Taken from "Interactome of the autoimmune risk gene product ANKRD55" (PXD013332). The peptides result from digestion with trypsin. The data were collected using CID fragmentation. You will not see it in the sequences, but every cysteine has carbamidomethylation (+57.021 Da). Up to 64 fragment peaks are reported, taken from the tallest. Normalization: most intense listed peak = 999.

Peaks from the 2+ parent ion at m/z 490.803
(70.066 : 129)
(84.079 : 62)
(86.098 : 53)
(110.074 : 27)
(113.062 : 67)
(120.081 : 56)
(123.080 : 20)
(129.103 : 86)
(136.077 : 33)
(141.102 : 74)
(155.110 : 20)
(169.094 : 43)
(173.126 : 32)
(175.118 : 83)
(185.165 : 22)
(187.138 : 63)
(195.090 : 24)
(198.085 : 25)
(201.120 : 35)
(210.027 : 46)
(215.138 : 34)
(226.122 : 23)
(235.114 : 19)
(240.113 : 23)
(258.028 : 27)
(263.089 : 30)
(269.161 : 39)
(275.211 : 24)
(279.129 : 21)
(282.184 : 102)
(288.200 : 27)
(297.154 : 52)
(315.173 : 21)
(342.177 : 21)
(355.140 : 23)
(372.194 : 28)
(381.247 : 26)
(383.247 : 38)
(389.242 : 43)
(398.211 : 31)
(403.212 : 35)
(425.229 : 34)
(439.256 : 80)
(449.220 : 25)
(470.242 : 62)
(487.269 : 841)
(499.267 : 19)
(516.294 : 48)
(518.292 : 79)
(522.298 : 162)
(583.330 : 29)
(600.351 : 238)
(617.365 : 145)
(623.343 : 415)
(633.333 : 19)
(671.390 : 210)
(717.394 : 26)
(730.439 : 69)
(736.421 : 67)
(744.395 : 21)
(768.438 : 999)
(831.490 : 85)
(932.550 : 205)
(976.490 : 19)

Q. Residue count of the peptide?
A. Residue count: 9.

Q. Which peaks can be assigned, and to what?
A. {"y7": 768.438, "y4": 487.269, "y5": 600.351, "y6": 671.390, "immonium P": 70.066, "int. LPA": 282.184, "y1": 175.118, "y4-NH3": 470.242, "immonium L/I": 86.098, "y5-NH3": 583.330, "y3-H2O": 372.194, "b4": 381.247, "a2": 185.165}

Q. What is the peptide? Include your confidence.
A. VLPAIPSQR (secure)

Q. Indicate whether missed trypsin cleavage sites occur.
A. Count: 0.